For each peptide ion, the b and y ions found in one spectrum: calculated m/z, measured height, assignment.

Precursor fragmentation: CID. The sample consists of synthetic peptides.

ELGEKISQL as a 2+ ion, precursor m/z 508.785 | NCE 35
{243.13, 509} b(2), {260.16, 396} y(2)
{347.19, 698} y(3), {379.21, 189} b(7)(2+)
{387.72, 320} y(7)(2+), {429.20, 245} b(4)
{443.24, 641} b(8)(2+), {444.26, 170} y(8)(2+)
{460.28, 622} y(4), {557.29, 94} b(5)
{588.37, 867} y(5), {670.38, 151} b(6)
{717.41, 75} y(6), {757.41, 226} b(7)
{774.44, 999} y(7), {885.47, 245} b(8)

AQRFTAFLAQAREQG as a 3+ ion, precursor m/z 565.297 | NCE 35
{200.10, 20} b(2), {204.10, 20} y(2)
{302.66, 20} b(5)(2+), {333.14, 30} y(3)
{344.67, 40} y(6)(2+), {356.20, 10} b(3)
{380.19, 110} y(7)(2+), {411.72, 50} b(7)(2+)
{436.73, 50} y(8)(2+), {468.26, 480} b(8)(2+)
{489.24, 260} y(4), {503.78, 999} b(9)(2+)
{510.27, 40} y(9)(2+), {545.79, 30} y(10)(2+)
{560.28, 110} y(5), {603.32, 500} b(11)(2+)
{604.32, 80} b(5), {669.84, 30} y(12)(2+)
{675.36, 60} b(6), {681.38, 420} b(12)(2+)
{688.34, 400} y(6), {745.90, 350} b(13)(2+)
{747.89, 10} y(13)(2+), {759.37, 200} y(7)
{809.93, 30} b(14)(2+), {811.92, 20} y(14)(2+)
{822.43, 100} b(7), {872.46, 20} y(8)
{935.51, 120} b(8), {1006.55, 60} b(9)

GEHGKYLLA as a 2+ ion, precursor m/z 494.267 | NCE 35
{187.07, 10} b(2), {203.14, 60} y(2)
{324.13, 70} b(3), {381.15, 30} b(4)
{393.20, 110} b(7)(2+), {401.23, 899} y(7)(2+)
{449.74, 999} b(8)(2+), {465.76, 30} y(8)(2+)
{479.29, 50} y(4), {509.25, 30} b(5)
{607.38, 20} y(5), {664.40, 190} y(6)
{672.31, 70} b(6), {785.39, 220} b(7)
{801.46, 40} y(7), {898.48, 30} b(8)

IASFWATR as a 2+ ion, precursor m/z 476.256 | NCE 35
{175.12, 20} y(1), {185.13, 230} b(2)
{272.16, 60} b(3), {276.17, 70} y(2)
{347.20, 160} y(3), {384.20, 50} y(6)(2+)
{419.23, 50} b(4), {533.28, 310} y(4)
{605.31, 60} b(5), {676.35, 70} b(6)
{680.35, 140} y(5), {767.38, 999} y(6)
{838.42, 110} y(7)